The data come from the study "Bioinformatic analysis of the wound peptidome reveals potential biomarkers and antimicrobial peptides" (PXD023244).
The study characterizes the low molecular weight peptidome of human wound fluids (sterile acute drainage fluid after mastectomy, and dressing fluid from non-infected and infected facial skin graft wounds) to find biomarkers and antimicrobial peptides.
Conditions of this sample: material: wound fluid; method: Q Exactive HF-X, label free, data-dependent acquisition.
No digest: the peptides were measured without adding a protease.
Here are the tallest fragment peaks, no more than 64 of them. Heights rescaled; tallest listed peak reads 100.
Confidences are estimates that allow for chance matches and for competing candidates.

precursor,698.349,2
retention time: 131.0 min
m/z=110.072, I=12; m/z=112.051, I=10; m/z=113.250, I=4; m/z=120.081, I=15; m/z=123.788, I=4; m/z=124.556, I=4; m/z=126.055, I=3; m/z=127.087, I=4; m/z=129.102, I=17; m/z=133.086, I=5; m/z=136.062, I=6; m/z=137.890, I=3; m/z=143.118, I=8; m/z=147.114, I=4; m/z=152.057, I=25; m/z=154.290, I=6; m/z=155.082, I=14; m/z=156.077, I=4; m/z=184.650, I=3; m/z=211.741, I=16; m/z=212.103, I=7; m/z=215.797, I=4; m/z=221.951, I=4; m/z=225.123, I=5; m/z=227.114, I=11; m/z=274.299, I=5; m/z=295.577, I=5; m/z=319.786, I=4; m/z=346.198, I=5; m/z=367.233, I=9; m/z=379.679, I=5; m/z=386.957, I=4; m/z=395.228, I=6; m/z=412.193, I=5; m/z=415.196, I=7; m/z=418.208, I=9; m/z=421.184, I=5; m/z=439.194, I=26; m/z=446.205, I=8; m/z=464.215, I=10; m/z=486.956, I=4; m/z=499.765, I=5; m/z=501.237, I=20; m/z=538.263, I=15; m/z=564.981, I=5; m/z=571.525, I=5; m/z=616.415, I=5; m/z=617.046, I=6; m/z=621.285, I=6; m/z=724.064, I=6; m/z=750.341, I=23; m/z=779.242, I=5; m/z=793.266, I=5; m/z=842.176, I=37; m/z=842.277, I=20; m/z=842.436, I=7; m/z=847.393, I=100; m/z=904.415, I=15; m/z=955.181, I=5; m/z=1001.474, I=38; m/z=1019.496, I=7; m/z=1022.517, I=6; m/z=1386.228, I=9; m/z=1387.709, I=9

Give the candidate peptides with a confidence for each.
[Gln->pyro-Glu]-QLGLPGPPDVPDHA, near certain, 99%

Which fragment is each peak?
110.072  imm. H
127.087  internal PG-CO
155.082  internal PG
225.123  b2
227.114  y2
367.233  a4
395.228  b4
415.196  y8-H2O++
421.184  y4-H2O
439.194  y4
464.215  internal PGPPD
501.237  y10++
538.263  y5
621.285  internal PPDVPD
750.341  y7
847.393  y8
904.415  y9
1001.474  y10

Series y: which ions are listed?
y2, y4, y5, y7, y8, y9 and y10.

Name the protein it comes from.
Inter-alpha-trypsin inhibitor heavy chain H4 (ITIH4, Q14624), residues 669 to 682.

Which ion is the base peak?
Identity of m/z 847.393: y8 - the last 8 residues (PPDVPDHA), charge 1+.

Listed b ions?
b2 and b4.